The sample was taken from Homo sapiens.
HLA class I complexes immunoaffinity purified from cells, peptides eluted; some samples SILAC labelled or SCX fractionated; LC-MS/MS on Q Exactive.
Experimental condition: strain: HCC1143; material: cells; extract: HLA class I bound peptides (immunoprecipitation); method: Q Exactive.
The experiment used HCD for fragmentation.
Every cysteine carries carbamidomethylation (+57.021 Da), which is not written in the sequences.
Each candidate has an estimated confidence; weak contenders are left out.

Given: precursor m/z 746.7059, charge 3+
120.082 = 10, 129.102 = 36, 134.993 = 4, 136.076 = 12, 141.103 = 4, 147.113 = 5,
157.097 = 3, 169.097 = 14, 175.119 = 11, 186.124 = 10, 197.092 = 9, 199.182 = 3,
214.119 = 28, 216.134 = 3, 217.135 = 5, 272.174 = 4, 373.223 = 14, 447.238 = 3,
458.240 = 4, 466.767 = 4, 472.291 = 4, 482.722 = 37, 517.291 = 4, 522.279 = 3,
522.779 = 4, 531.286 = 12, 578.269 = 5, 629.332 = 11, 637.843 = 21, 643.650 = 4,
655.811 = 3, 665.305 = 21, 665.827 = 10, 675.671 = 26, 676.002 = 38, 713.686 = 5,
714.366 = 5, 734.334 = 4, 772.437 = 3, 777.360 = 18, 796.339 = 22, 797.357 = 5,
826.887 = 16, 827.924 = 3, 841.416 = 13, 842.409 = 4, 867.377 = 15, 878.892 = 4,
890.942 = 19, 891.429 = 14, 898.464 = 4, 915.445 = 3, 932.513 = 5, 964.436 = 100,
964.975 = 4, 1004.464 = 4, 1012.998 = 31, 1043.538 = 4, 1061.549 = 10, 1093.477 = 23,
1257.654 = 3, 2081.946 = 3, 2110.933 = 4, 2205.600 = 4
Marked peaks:
175.119 y1
578.269 y5
665.305 y6
796.339 y7
867.377 y8
964.436 y9
482.722 y9^2+
1093.477 y10
777.360 y15^2+
826.887 y16^2+
890.942 y17^2+
1012.998 y19^2+
675.671 y19^3+
713.686 y20^3+
214.119 b2
458.240 b4
772.437 b7
637.843 b12^2+
197.092 b2-17
1257.654 b12-17
629.332 b12-17^2+
186.124 a2
141.103 internal-PA-28
169.097 internal-PA
216.134 internal-SK
373.223 internal-PFK
472.291 internal-PFKV
120.082 imm(F)
676.002 y19^3+ M+1
Candidate: VNPFKVSASSKEPAMSMNSAR (confidence 99%)
Formula: C94H156N28O31S2
Precursor error: +1.2 ppm
Matched intensity: 71%
Bond coverage: 13 of 20
Organism: Homo sapiens
Precursor neutral mass: 2237.096 Da
Residues the ladder does not order: P3-F4, A8-K11, M17-A20